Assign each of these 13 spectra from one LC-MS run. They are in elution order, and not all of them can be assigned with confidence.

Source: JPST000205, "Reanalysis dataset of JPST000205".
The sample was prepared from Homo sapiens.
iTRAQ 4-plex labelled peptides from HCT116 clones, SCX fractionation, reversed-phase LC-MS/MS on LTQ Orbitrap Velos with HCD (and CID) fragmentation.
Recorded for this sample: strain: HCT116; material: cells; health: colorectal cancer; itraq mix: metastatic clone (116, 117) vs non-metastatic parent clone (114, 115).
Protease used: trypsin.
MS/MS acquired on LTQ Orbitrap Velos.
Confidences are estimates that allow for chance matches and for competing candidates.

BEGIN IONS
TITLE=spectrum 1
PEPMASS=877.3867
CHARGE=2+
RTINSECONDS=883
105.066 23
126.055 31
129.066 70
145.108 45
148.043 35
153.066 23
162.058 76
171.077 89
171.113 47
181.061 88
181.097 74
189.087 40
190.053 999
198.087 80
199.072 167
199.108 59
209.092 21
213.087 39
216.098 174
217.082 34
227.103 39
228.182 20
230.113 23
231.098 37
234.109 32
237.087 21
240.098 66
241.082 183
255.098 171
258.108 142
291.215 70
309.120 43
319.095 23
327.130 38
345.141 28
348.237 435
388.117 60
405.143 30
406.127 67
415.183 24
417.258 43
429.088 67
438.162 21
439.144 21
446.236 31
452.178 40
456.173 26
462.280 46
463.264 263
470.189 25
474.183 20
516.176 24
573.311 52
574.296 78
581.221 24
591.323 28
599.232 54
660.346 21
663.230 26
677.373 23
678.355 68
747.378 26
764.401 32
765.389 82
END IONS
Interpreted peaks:
291.215 → y1 +K(itraq4)
348.237 → y2 +G
462.280 → y3 +N
677.373 → y5 +SQ
764.401 → y6 +S
190.053 → b1 +(ac)-M(ox)
319.095 → b2 +E
406.127 → b3 +S
663.230 → b5 +QE
573.311 → y4-NH3
660.346 → y5-NH3
747.378 → y6-NH3
255.098 → b2-CH4SO
388.117 → b3-H2O
470.189 → b4-CH4SO
516.176 → b4-H2O
599.232 → b5-CH4SO
162.058 → a1
171.113 → int. PT-CO
181.097 → int. PT-H2O
189.087 → int. ES-CO
198.087 → int. SQ-H2O
199.072 → int. ES-H2O
199.108 → int. PT
209.092 → int. EP-H2O
213.087 → int. TE-H2O
216.098 → int. SQ
217.082 → int. ES
227.103 → int. EP
230.113 → int. QE-CO
231.098 → int. TE
240.098 → int. QE-H2O
258.108 → int. QE
327.130 → int. ESQ-H2O
345.141 → int. ESQ
415.183 → int. PTES
474.183 → int. ESQE
Top candidate: (ac)-M(ox)ESQEPTESSQNGK(itraq4) (confident)
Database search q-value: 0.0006

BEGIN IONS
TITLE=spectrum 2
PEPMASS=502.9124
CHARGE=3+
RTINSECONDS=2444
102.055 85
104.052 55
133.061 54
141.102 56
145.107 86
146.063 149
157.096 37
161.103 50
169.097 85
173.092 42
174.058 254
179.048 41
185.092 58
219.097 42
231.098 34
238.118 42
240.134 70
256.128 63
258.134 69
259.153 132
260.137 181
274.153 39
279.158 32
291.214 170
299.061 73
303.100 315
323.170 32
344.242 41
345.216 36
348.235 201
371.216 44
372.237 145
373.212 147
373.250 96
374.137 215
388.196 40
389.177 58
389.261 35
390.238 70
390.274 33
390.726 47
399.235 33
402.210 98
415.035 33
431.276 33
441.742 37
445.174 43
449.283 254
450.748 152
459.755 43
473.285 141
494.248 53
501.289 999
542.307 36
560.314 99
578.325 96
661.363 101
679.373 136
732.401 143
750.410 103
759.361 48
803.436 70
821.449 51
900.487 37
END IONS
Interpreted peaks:
291.214 → y1 +K(itraq4)
348.235 → y2 +G
449.283 → y3 +T
578.325 → y4 +E
679.373 → y5 +T
750.410 → y6 +A
821.449 → y7 +A
459.755 → y8 2+ +P
174.058 → b1 +(ac)-M
303.100 → b2 +E
374.137 → b3 +A
445.174 → b4 +A
431.276 → y3-H2O
560.314 → y4-H2O
661.363 → y5-H2O
732.401 → y6-H2O
803.436 → y7-H2O
900.487 → y8-H2O
450.748 → y8-H2O 2+
146.063 → a1
141.102 → int. PA-CO
157.096 → int. SP-CO
169.097 → int. PA
173.092 → int. AT
185.092 → int. SP
231.098 → int. TE
238.118 → int. SPA-H2O
240.134 → int. PAA
256.128 → int. SPA
102.055 → imm E
104.052 → imm M
145.107 → whole tag
Top candidate: (ac)-MEAAGSPAATETGK(itraq4) (confident)
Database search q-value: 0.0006

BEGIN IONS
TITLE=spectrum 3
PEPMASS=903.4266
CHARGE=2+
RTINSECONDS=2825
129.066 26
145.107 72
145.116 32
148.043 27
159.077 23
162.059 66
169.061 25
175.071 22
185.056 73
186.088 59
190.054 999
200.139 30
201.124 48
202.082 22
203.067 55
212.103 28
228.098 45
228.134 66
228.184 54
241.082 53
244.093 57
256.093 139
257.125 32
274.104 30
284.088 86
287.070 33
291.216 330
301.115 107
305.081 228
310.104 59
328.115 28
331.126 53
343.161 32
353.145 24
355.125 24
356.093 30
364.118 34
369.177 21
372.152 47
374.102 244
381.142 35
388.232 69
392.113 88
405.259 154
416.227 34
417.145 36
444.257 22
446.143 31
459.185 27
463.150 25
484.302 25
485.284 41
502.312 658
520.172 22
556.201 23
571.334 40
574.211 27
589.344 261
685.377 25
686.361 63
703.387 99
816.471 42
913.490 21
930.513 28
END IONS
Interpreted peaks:
291.216 → y1 +K(itraq4)
405.259 → y2 +N
502.312 → y3 +P
589.344 → y4 +S
703.387 → y5 +N
816.471 → y6 +L
930.513 → y7 +N
190.054 → b1 +(ac)-M(ox)
305.081 → b2 +D
392.113 → b3 +S
463.150 → b4 +A
520.172 → b5 +G
388.232 → y2-NH3
484.302 → y3-H2O
485.284 → y3-NH3
571.334 → y4-H2O
685.377 → y5-H2O
686.361 → y5-NH3
913.490 → y7-NH3
241.082 → b2-CH4SO
287.070 → b2-H2O
328.115 → b3-CH4SO
374.102 → b3-H2O
162.059 → a1
364.118 → a3
129.066 → int. AG
159.077 → int. SA
175.071 → int. DS-CO
185.056 → int. DS-H2O
186.088 → int. GQ
200.139 → int. IN-CO
202.082 → int. NS
203.067 → int. DS
212.103 → int. PN
228.134 → int. IN
244.093 → int. QD
256.093 → int. DSA-H2O
257.125 → int. AGQ
274.104 → int. DSA
301.115 → int. GQD
331.126 → int. DSAG
343.161 → int. DIN
372.152 → int. AGQD
Top candidate: (ac)-M(ox)DSAGQDINLNSPNK(itraq4) (confident)
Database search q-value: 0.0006

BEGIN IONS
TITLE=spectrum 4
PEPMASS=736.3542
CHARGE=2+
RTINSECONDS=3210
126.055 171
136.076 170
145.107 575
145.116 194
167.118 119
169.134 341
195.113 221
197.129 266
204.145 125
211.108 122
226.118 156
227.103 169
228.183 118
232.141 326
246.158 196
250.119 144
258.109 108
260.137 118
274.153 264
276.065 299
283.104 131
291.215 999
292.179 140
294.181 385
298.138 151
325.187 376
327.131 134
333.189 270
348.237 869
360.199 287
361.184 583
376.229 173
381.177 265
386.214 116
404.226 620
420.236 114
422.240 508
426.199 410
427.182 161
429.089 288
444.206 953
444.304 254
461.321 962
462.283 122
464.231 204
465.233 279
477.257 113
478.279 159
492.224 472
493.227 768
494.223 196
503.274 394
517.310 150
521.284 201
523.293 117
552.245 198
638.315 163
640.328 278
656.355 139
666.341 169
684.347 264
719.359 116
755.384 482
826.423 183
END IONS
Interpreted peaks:
292.179 → b1 +(itraq4)-F
420.236 → b2 +Q
521.284 → b3 +T
684.347 → b4 +Y
755.384 → b5 +A
826.423 → b6 +A
226.118 → y2-H2O
227.103 → y2-NH3
298.138 → y3-NH3
503.274 → b3-H2O
666.341 → b4-H2O
656.355 → a4
136.076 → imm Y
Top candidate: (itraq4)-FQTYAAPSM(ox)AQP (fairly confident)
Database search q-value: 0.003

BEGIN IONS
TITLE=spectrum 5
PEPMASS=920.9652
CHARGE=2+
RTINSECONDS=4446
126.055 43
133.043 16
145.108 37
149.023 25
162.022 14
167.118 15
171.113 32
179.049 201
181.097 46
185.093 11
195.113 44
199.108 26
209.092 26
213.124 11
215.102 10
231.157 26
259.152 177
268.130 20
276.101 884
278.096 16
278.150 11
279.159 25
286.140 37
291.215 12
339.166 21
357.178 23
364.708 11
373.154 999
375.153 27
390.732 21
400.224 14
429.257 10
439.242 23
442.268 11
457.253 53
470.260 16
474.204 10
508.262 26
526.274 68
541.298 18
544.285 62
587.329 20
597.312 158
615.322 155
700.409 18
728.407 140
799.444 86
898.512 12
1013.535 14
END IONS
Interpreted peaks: nothing assigned
Top candidate: no reliable match

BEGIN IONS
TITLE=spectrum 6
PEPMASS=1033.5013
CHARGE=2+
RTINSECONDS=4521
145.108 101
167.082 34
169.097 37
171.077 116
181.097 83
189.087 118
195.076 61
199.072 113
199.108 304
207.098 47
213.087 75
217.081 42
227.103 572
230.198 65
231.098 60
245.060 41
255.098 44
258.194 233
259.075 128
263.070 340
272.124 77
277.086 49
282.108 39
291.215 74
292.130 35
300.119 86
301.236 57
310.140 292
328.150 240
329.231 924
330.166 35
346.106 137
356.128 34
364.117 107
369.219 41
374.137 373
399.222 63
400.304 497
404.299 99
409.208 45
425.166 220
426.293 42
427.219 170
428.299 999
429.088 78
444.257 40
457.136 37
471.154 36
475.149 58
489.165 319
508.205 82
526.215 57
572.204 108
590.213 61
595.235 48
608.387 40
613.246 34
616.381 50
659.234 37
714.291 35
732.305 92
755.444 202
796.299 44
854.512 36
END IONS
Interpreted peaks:
207.098 → y2 +ST
796.299 → y7
258.194 → b1 +(itraq4)-L
329.231 → b2 +A
428.299 → b3 +V
755.444 → b6 +PTE
854.512 → b7 +V
189.087 → y2-H2O
732.305 → y7-CH4SO
608.387 → b5-H2O
230.198 → a1
301.236 → a2
400.304 → a3
310.140 → int. PTE-H2O
328.150 → int. PTE
330.166 → int. TEV
346.106 → int. M(ox)DT-H2O
356.128 → int. PEM(ox)-H2O
364.117 → int. M(ox)DT
374.137 → int. PEM(ox)
427.219 → int. VPTE
489.165 → int. PEM(ox)D
590.213 → int. PEM(ox)DT
145.108 → whole tag
Top candidate: (itraq4)-LAVPTEVSTEVPEM(ox)DTST (fairly confident)
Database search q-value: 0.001

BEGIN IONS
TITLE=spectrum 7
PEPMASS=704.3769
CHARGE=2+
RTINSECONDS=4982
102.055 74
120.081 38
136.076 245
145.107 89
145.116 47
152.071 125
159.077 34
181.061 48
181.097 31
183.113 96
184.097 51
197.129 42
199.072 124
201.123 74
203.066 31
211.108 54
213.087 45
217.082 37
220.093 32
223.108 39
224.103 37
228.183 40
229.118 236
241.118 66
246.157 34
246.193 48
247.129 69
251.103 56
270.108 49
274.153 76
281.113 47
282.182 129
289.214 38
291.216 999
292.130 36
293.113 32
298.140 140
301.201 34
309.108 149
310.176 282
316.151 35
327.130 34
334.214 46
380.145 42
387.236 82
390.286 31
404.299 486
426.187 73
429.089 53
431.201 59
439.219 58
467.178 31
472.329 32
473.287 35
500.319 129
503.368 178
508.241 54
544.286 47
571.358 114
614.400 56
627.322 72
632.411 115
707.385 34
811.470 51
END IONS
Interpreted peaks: nothing assigned
Top candidate: not identified

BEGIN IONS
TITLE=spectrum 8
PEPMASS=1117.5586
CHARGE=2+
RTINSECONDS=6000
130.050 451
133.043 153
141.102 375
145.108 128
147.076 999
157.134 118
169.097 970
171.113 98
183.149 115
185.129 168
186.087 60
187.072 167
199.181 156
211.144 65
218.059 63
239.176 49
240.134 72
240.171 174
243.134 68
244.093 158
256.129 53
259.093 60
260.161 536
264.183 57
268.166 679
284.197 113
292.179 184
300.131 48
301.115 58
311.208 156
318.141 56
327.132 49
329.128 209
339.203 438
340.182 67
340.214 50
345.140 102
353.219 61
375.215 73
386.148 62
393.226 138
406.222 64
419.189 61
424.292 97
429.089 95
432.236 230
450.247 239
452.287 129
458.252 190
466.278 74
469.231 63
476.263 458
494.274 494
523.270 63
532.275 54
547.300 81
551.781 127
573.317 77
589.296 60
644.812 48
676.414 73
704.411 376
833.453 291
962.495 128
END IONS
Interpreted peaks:
147.076 → y1 +Q
260.161 → y2 +I
292.179 → b1 +(itraq4)-F
393.226 → b2 +T
494.274 → b3 +T
704.411 → b5 +PI
833.453 → b6 +E
962.495 → b7 +E
130.050 → y1-NH3
243.134 → y2-NH3
375.215 → b2-H2O
476.263 → b3-H2O
573.317 → b4-H2O
264.183 → a1
466.278 → a3
676.414 → a5
244.093 → int. GGE
268.166 → int. PAV
284.197 → int. VAL
301.115 → int. GGEG
329.128 → int. C(cam)PA
339.203 → int. PAVA
345.140 → int. ETGG
386.148 → int. GC(cam)PA
452.287 → int. PAVAL
469.231 → int. PIEE
133.043 → imm C(cam)
145.108 → whole tag
Top candidate: (itraq4)-FTTPIEETGGEGC(cam)PAVALIQ (fairly confident)
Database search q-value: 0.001

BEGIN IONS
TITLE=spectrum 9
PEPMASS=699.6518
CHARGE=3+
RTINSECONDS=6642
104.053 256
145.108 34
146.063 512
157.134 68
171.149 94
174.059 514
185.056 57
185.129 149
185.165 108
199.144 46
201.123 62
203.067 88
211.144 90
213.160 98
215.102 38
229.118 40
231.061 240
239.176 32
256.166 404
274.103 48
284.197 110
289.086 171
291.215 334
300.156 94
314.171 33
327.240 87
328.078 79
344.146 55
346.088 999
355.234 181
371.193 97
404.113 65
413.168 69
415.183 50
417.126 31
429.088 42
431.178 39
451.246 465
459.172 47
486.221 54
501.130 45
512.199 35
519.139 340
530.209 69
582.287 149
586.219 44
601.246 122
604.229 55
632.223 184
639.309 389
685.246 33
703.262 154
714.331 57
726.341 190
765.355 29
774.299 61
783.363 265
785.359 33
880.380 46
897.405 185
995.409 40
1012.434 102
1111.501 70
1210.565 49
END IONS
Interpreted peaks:
291.215 → y1 +K(itraq4)
451.246 → y2 +C(cam)
582.287 → y3 +M
639.309 → y4 +G
726.341 → y5 +S
783.363 → y6 +G
897.405 → y7 +N
1012.434 → y8 +D
1111.501 → y9 +V
1210.565 → y10 +V
174.059 → b1 +(ac)-M
289.086 → b2 +D
404.113 → b3 +D
519.139 → b4 +D
632.223 → b5 +I
703.262 → b6 +A
774.299 → b7 +A
765.355 → y6-H2O
880.380 → y7-NH3
995.409 → y8-NH3
501.130 → b4-H2O
685.246 → b6-H2O
146.063 → a1
604.229 → a5
157.134 → int. IA-CO
171.149 → int. VV-CO
185.129 → int. IA
185.165 → int. LV-CO
199.144 → int. VV
201.123 → int. DI-CO
203.067 → int. DD-CO
213.160 → int. LV
215.102 → int. VD
229.118 → int. DI
231.061 → int. DD
256.166 → int. IAA
284.197 → int. ALV
300.156 → int. DIA
314.171 → int. VVD
344.146 → int. DDI
346.088 → int. DDD
355.234 → int. AALV
371.193 → int. DIAA
415.183 → int. DDIA
459.172 → int. DDDI
104.053 → imm M
145.108 → whole tag
Top candidate: (ac)-MDDDIAALVVDNGSGMC(cam)K(itraq4) (confident)
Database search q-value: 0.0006

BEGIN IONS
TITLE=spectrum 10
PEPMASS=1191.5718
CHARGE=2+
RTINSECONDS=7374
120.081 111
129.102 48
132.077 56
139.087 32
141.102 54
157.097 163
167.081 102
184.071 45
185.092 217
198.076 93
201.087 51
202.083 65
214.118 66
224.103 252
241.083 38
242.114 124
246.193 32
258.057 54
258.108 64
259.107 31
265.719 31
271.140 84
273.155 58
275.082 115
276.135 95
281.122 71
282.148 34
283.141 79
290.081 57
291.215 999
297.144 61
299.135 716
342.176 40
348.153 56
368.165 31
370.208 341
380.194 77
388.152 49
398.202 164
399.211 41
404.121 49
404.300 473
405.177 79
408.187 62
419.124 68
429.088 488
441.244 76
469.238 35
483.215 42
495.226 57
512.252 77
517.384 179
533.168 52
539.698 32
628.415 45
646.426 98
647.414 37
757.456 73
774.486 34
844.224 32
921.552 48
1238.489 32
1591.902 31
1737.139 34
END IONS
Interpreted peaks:
291.215 → y1 +K(itraq4)
404.300 → y2 +L
517.384 → y3 +L
646.426 → y4 +E
774.486 → y5 +Q
921.552 → y6 +F
185.092 → b2 +(ac)-AA
282.148 → b3 +P
483.215 → b6 +SGG
628.415 → y4-H2O
757.456 → y5-NH3
167.081 → b2-H2O
408.187 → b5-H2O
157.097 → a2
184.071 → int. SGG-H2O
202.083 → int. SGG
214.118 → int. GGV
224.103 → int. PSG-H2O
242.114 → int. PSG
271.140 → int. GVN
299.135 → int. PSGG
348.153 → int. EFA
398.202 → int. PSGGV
404.121 → int. NC(cam)E
405.177 → int. EFQ
419.124 → int. C(cam)EE
495.226 → int. FAEF
533.168 → int. NC(cam)EE
120.081 → imm F
Top candidate: (ac)-AAPSGGVNC(cam)EEFAEFQELLK(itraq4) (fairly confident)
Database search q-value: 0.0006

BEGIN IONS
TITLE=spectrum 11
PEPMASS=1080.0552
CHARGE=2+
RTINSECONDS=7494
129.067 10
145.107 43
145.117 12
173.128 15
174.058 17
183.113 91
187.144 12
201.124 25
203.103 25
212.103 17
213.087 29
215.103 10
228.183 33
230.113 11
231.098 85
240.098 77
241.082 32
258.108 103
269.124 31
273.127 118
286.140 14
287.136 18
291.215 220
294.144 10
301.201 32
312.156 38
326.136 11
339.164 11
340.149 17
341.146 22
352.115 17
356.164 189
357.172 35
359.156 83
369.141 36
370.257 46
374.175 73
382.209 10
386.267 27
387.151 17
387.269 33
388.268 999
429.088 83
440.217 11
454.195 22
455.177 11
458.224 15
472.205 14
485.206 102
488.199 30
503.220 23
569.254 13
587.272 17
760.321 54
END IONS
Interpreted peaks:
291.215 → y1 +K(itraq4)
388.268 → y2 +P
174.058 → b1 +(ac)-M
273.127 → b2 +V
374.175 → b3 +T
503.220 → b4 +E
760.321 → b6 +QE
370.257 → y2-H2O
356.164 → b3-H2O
485.206 → b4-H2O
173.128 → int. VT-CO
183.113 → int. VT-H2O
201.124 → int. VT
203.103 → int. TE-CO
212.103 → int. QT-H2O
213.087 → int. DP
215.103 → int. VD
230.113 → int. QT
231.098 → int. TE
240.098 → int. EQ-H2O
258.108 → int. EQ
269.124 → int. GQT-H2O
286.140 → int. VDA
287.136 → int. GQT
312.156 → int. VDP
341.146 → int. TEQ-H2O
359.156 → int. TEQ
369.141 → int. EQE-H2O
387.151 → int. EQE
458.224 → int. VTEQ
472.205 → int. QEVD
488.199 → int. TEQE
Top candidate: (ac)-MVTEQEVDAIGQTLVDPK(itraq4) (fairly confident)
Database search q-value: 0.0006

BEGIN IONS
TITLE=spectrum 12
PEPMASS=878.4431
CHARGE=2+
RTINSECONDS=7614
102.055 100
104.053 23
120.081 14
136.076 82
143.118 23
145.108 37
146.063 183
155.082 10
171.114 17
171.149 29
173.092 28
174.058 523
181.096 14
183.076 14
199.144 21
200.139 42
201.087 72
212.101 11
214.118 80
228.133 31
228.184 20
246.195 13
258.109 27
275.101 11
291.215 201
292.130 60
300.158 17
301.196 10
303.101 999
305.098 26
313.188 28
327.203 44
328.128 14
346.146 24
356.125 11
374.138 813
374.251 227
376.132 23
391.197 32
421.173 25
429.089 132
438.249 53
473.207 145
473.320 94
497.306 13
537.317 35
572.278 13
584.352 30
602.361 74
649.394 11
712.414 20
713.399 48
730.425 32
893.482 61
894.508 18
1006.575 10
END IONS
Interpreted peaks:
291.215 → y1 +K(itraq4)
438.249 → y2 +M(ox)
537.317 → y3 +V
174.058 → b1 +(ac)-M
303.101 → b2 +E
374.138 → b3 +A
473.207 → b4 +V
572.278 → b5 +V
374.251 → y2-CH4SO
473.320 → y3-CH4SO
602.361 → y4-CH4SO
730.425 → y5-CH4SO
893.482 → y6-CH4SO
1006.575 → y7-CH4SO
356.125 → b3-H2O
146.063 → a1
346.146 → a3
143.118 → int. AV-CO
171.114 → int. AV
171.149 → int. VV-CO
173.092 → int. EA-CO
183.076 → int. EA-H2O
199.144 → int. VV
200.139 → int. NL-CO
201.087 → int. EA
214.118 → int. VN
228.133 → int. NL
258.109 → int. QE
292.130 → int. YQ
300.158 → int. EAV
313.188 → int. VVN
327.203 → int. VNL
391.197 → int. NLY
421.173 → int. YQE
102.055 → imm E
104.053 → imm M
136.076 → imm Y
145.108 → whole tag
Top candidate: (ac)-MEAVVNLYQEVM(ox)K(itraq4) (confident)
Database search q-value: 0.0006

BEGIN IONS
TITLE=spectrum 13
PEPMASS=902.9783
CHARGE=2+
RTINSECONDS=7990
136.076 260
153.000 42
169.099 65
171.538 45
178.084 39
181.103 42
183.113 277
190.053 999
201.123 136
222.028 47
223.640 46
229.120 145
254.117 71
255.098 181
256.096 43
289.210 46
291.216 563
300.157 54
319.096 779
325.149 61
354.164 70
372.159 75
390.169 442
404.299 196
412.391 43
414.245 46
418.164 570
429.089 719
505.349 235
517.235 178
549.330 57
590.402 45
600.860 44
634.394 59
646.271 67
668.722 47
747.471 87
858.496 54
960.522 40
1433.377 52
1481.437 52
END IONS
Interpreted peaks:
291.216 → y1 +K(itraq4)
404.299 → y2 +L
505.349 → y3 +T
634.394 → y4 +E
747.471 → y5 +L
190.053 → b1 +(ac)-M(ox)
319.096 → b2 +E
418.164 → b3 +V
517.235 → b4 +V
646.271 → b5 +E
858.496 → y6-NH3
255.098 → b2-CH4SO
354.164 → b3-CH4SO
390.169 → a3
201.123 → int. EV-CO
229.120 → int. EV
300.157 → int. VEA
Top candidate: (ac)-M(ox)EVVEAAAAQLETLK(itraq4) (confident)
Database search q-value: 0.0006